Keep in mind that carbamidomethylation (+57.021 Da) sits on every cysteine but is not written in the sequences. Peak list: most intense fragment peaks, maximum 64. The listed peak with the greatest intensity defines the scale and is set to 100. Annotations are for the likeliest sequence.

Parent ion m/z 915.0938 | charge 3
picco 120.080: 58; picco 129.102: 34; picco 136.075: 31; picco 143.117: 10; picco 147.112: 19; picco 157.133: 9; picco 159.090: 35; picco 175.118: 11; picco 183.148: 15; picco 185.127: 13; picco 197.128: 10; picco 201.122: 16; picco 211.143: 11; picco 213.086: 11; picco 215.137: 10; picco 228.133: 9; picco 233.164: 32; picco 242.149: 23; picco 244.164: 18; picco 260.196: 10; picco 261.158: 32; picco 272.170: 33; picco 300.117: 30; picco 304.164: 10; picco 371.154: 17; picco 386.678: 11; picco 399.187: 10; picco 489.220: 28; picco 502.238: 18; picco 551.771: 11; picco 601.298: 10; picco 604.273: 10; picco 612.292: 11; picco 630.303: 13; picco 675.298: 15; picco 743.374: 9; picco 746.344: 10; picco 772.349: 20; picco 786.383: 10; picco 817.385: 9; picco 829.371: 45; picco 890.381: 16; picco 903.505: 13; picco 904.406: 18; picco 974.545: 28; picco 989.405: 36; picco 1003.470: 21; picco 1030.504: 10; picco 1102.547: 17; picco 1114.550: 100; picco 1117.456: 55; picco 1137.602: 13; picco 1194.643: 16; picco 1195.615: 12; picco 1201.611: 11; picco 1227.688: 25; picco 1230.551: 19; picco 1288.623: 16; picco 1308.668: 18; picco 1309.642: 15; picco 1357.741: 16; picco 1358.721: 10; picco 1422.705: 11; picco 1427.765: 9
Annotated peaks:
175.118: y1
272.170: y2
489.220: y4
675.298: y5
772.349: y6
386.678: y6 2+
829.371: y7
989.405: y8
1117.456: y9
1230.551: y10
630.303: b7
213.086: b2-H2O
300.117: b3-H2O
371.154: b4-H2O
612.292: b7-H2O
242.149: internal-AIG
159.090: immonium W
Rank 1: ETSAIGALQVQNDWIQCGPWGCPR (90%)
Mods: only the fixed ones; Molecular formula: C118H179N35O37S2; Calculated mass: 2742.2643 Da; Error: -1.7 ppm; Intensity explained: 33%; Cleavages seen: 10 of 23; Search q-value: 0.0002
Likely interfering peptide: IM(ox)NSALDELVVTDTIPLSAAAEACPK (3+, m/z 915.80): y1 147.112, y2 244.164, y5 604.273, y7 746.344, y8 817.385, b8 890.381, y9 904.406, b9 1003.470, y11 1114.550, b11 1201.611

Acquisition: Enzyme: trypsin. Fragmentation was carried out by HCD, with Orbitrap Exploris 480 as the instrument.